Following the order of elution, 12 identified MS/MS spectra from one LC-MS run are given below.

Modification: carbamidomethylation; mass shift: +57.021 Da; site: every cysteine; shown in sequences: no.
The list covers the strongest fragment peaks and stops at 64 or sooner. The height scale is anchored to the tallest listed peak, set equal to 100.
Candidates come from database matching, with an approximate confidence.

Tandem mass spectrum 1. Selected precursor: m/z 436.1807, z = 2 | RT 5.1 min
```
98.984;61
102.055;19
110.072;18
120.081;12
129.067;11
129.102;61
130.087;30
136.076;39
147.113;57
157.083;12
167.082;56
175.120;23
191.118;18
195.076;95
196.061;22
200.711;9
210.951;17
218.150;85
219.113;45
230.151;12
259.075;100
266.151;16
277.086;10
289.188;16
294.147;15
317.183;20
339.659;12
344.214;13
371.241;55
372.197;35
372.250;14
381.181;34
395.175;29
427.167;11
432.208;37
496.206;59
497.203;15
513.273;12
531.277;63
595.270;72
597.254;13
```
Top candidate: EM(ox)VDSM(ox)K
Chance of being right: 99%
Cleavages seen: 5 of 6 | Stretches of unproven order: E1-M2
Ion assignments: {"102.055": "a1", "129.102": "y1-H2O", "130.087": "y1-NH3", "147.113": "y1", "230.151": "y2-CH4SO", "259.075": "b2-H2O", "277.086": "b2", "294.147": "y2", "317.183": "y3-CH4SO", "381.181": "y3", "427.167": "precursor-H2O++", "432.208": "y4-CH4SO", "496.206": "y4", "531.277": "y5-CH4SO", "595.270": "y5"}

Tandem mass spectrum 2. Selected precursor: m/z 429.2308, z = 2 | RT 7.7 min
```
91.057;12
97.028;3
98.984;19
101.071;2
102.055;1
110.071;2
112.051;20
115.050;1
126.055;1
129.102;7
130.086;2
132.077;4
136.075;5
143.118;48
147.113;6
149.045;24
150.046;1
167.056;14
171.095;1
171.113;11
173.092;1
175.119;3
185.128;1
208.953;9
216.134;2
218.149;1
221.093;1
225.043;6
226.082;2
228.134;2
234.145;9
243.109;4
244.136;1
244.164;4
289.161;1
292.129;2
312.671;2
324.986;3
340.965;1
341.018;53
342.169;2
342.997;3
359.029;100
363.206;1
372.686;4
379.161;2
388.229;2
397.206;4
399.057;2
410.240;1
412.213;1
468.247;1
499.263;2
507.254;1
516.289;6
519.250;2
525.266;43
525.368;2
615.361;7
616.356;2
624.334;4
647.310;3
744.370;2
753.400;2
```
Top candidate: NQVQVNR
Chance of being right: 90%
Cleavages seen: 5 of 6 | Stretches of unproven order: N1-Q2
Ion assignments: {"101.071": "Q immonium", "175.119": "y1", "226.082": "b2-NH3", "243.109": "b2", "289.161": "y2", "388.229": "y3", "499.263": "y4-NH3", "516.289": "y4", "615.361": "y5"}

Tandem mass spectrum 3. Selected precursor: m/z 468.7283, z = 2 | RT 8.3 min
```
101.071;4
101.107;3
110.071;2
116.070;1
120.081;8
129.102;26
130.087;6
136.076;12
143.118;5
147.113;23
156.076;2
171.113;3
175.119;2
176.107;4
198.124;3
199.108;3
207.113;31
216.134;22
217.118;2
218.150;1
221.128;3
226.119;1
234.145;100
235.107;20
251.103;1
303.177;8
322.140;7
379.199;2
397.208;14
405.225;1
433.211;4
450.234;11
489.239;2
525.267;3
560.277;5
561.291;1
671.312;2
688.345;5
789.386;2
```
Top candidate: FTQAADQR
Chance of being right: 90%
Cleavages seen: 6 of 7 | Stretches of unproven order: A5-D6
Ion assignments: {"101.071": "Q immonium", "120.081": "F immonium", "175.119": "y1", "221.128": "a2", "303.177": "y2", "489.239": "y4", "560.277": "y5", "671.312": "y6-NH3", "688.345": "y6", "789.386": "y7"}

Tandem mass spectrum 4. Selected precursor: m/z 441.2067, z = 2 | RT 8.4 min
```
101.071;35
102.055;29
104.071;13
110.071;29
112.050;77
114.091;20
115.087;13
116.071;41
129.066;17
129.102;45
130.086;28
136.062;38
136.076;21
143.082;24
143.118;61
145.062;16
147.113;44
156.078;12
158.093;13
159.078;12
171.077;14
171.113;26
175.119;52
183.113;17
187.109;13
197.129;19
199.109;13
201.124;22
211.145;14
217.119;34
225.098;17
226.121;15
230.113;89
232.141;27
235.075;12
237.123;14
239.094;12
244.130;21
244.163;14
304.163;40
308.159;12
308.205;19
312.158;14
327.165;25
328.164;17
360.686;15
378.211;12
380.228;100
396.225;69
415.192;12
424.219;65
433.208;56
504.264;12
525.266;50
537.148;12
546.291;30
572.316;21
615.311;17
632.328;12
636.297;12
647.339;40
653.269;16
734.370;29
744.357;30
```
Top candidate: M(ox)STIEER
Chance of being right: 99%
Cleavages seen: 6 of 6 | Stretches of unproven order: none
Ion assignments: {"102.055": "E immonium", "158.093": "y1-NH3", "171.077": "b2-CH4SO", "175.119": "y1", "235.075": "b2", "304.163": "y2", "415.192": "y3-H2O", "433.208": "y3", "546.291": "y4", "647.339": "y5", "734.370": "y6"}

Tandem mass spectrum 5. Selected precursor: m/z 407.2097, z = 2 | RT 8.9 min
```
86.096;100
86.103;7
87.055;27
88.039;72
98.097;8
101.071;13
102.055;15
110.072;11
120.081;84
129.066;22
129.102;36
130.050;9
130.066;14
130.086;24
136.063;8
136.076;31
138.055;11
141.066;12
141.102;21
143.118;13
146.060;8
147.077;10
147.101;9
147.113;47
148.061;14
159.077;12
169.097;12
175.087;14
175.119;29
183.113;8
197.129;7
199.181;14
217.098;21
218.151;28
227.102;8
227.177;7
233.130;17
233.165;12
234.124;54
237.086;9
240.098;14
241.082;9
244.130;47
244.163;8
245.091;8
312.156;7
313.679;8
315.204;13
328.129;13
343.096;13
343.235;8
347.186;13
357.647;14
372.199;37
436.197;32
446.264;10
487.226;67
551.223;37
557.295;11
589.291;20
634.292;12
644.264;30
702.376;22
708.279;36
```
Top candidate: (pyro)-QQQEVAK
Chance of being right: 90%
Cleavages seen: 5 of 6 | Stretches of unproven order: E4-V5
Ion assignments: {"101.071": "Q immonium", "102.055": "E immonium", "129.102": "y1-H2O", "130.086": "y1-NH3", "147.113": "y1", "218.151": "y2", "240.098": "b2", "446.264": "y4", "557.295": "y5-NH3", "702.376": "y6"}

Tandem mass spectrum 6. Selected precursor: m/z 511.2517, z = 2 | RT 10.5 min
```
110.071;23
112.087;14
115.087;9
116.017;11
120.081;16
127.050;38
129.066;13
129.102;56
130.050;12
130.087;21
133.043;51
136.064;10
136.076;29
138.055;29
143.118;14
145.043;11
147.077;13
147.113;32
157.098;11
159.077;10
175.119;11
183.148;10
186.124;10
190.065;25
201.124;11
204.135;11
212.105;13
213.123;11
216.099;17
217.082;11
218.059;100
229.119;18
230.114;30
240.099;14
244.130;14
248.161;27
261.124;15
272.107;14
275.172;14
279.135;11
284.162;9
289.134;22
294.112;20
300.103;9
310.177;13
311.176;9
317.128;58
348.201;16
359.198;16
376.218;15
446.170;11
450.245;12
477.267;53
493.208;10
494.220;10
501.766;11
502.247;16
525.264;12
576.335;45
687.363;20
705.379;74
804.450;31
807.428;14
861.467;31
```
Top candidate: CGVEVTQTK
Chance of being right: 99%
Cleavages seen: 8 of 8 | Stretches of unproven order: none
Ion assignments: {"129.102": "y1-H2O", "130.087": "y1-NH3", "133.043": "a1", "147.113": "y1", "157.098": "int. GV", "190.065": "a2", "201.124": "int. VT", "212.105": "int. TQ-H2O", "218.059": "b2", "229.119": "int. VE", "230.114": "int. TQ", "248.161": "y2", "289.134": "a3", "317.128": "b3", "376.218": "y3", "446.170": "b4", "477.267": "y4", "502.247": "precursor-H2O++", "576.335": "y5", "687.363": "y6-H2O", "705.379": "y6", "804.450": "y7", "861.467": "y8"}

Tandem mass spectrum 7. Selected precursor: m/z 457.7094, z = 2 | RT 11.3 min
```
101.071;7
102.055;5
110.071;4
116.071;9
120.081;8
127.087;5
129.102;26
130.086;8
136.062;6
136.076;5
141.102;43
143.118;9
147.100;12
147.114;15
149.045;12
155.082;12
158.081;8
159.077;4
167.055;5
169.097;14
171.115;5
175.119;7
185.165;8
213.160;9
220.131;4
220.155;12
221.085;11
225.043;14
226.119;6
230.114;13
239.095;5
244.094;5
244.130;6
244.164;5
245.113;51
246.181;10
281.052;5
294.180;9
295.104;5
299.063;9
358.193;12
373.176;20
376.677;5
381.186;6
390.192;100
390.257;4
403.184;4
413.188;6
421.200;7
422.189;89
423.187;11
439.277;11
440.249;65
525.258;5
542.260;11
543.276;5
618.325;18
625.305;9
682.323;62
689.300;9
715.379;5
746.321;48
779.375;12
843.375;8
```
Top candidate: APGM(ox)TM(ox)FK
Chance of being right: 99%
Cleavages seen: 6 of 7 | Stretches of unproven order: T5-M6
Ion assignments: {"120.081": "F immonium", "129.102": "y1-H2O", "130.086": "y1-NH3", "141.102": "a2", "147.114": "y1", "169.097": "b2", "226.119": "b3", "294.180": "y2", "390.192": "y7-CH4SO++", "413.188": "y7-H2O++", "422.189": "y7++", "542.260": "y4", "625.305": "y5-CH4SO", "682.323": "y6-CH4SO", "689.300": "y5", "746.321": "y6", "779.375": "y7-CH4SO", "843.375": "y7"}

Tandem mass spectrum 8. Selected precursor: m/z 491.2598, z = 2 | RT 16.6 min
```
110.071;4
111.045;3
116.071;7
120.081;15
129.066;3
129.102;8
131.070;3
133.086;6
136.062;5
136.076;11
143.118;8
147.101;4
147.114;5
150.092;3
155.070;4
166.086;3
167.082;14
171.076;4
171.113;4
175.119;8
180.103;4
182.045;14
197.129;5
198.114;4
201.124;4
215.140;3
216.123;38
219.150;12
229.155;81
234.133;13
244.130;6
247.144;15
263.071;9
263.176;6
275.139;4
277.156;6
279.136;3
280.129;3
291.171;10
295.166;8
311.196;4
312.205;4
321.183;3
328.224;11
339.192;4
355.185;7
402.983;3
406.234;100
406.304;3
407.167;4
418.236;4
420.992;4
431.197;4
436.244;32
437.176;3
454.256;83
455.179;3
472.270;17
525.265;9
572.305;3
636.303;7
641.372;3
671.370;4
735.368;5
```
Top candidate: VFVM(ox)GEVGK
Chance of being right: 90%
Cleavages seen: 3 of 8 | Stretches of unproven order: V1-F2, M4-G8
Ion assignments: {"120.081": "F immonium", "129.102": "y1-H2O", "147.114": "y1", "219.150": "a2", "247.144": "b2", "572.305": "y6-CH4SO", "636.303": "y6", "671.370": "y7-CH4SO", "735.368": "y7"}

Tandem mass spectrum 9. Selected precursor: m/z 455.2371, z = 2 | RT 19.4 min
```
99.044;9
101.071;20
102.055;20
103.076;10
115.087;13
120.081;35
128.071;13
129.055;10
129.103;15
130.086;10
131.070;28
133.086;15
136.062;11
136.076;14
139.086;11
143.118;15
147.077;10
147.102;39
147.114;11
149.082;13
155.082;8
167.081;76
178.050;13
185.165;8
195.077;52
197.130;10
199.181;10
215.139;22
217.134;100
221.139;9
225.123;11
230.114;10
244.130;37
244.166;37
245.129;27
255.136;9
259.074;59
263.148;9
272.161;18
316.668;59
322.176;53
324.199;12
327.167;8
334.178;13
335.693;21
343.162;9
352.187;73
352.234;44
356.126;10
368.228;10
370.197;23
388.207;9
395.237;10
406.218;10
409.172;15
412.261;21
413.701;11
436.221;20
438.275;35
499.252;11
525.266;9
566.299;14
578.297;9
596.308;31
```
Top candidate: (pyro)-QGAPTDLPK
Chance of being right: 90%
Cleavages seen: 3 of 8 | Stretches of unproven order: Q1-A3, P4-L7
Ion assignments: {"101.071": "Q immonium", "129.103": "y1-H2O", "130.086": "y1-NH3", "147.114": "y1", "244.166": "y2", "335.693": "y6++"}

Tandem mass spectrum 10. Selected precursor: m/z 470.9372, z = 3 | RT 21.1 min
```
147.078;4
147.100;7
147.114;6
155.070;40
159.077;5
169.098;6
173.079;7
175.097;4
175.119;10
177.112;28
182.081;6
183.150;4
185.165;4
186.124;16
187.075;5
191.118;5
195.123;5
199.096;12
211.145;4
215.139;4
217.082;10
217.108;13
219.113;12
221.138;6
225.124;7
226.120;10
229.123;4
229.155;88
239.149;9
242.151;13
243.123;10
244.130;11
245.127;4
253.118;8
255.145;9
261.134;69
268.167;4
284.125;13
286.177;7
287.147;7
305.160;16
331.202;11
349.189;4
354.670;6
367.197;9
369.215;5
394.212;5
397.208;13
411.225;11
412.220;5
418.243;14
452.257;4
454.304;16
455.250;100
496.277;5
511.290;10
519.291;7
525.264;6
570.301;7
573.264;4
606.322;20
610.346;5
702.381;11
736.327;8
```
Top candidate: VPAGSVVVSGNLPSK
Chance of being right: 90%
Cleavages seen: 6 of 14 | Stretches of unproven order: V1-A3, G4-S5, S9-L12, P13-S14
Ion assignments: {"147.114": "y1", "268.167": "b3", "331.202": "y3", "394.212": "b5-H2O", "412.220": "b5", "511.290": "b6", "702.381": "y7"}
Probably co-isolated: ADSKGNYASTGVSR/3 at m/z 471.56, with y1 175.119, y4 418.243, y5 519.291, b6 573.264, y6 606.322, b7 736.327

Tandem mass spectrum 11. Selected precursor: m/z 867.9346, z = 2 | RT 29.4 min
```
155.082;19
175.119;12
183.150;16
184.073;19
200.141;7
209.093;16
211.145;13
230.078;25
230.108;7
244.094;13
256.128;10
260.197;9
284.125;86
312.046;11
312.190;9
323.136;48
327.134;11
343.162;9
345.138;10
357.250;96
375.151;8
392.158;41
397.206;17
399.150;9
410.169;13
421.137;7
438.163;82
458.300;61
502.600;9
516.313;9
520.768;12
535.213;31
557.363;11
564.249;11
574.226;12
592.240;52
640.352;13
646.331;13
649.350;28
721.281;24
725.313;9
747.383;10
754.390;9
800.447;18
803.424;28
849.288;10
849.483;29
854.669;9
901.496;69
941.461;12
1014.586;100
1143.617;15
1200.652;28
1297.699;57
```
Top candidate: (pyro)-QPNDPGEITNEVTPIK
Chance of being right: 99%
Cleavages seen: 12 of 15 | Stretches of unproven order: Q1-P2, N10-E11, I15-K16
Ion assignments: {"155.082": "int. PG", "183.150": "int. PI-CO", "209.093": "b2", "211.145": "int. PI", "230.078": "int. ND", "244.094": "int. NE", "260.197": "y2", "284.125": "int. PGE", "312.190": "int. TPI", "323.136": "b3", "343.162": "int. NEV", "345.138": "int. TNE", "357.250": "y3", "397.206": "int. PGEI", "399.150": "int. DPGE", "410.169": "a4", "421.137": "b4-NH3", "438.163": "b4", "458.300": "y4", "535.213": "b5", "557.363": "y5", "574.226": "b6-H2O", "592.240": "b6", "640.352": "y12-H2O++", "649.350": "y12++", "721.281": "b7", "800.447": "y7", "803.424": "y15-H2O++", "901.496": "y8", "1014.586": "y9", "1143.617": "y10", "1200.652": "y11", "1297.699": "y12"}

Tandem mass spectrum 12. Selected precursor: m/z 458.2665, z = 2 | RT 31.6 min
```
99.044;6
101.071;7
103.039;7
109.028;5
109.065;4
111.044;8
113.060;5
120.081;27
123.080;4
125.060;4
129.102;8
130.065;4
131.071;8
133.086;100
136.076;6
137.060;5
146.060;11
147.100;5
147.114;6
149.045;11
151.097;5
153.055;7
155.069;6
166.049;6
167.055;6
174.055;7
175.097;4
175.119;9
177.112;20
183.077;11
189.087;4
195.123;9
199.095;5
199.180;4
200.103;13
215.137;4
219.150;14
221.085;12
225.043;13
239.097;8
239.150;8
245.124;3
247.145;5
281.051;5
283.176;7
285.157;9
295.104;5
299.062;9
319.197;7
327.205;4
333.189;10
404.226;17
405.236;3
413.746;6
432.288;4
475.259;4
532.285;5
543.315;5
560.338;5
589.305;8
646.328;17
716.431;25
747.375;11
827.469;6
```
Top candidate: AQGVQLTAK
Chance of being right: 90%
Cleavages seen: 5 of 8 | Stretches of unproven order: A1-Q2, G3-V4, T7-A8
Ion assignments: {"101.071": "Q immonium", "129.102": "y1-H2O", "147.114": "y1", "183.077": "b2-NH3", "200.103": "b2", "319.197": "y3", "413.746": "y8-H2O++", "432.288": "y4", "543.315": "y5-NH3", "560.338": "y5", "716.431": "y7", "827.469": "y8-NH3"}

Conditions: Organism(s): Escherichia coli. The sample: strain: ATCC 700721; material: cells; treatment: iron replete (10 µM FeSO4); medium: M9 minimal medium; extract: phosphopeptide enrichment (TiO2). The sample was digested using trypsin. Note that the data were acquired on Orbitrap Exploris 240 with HCD fragmentation.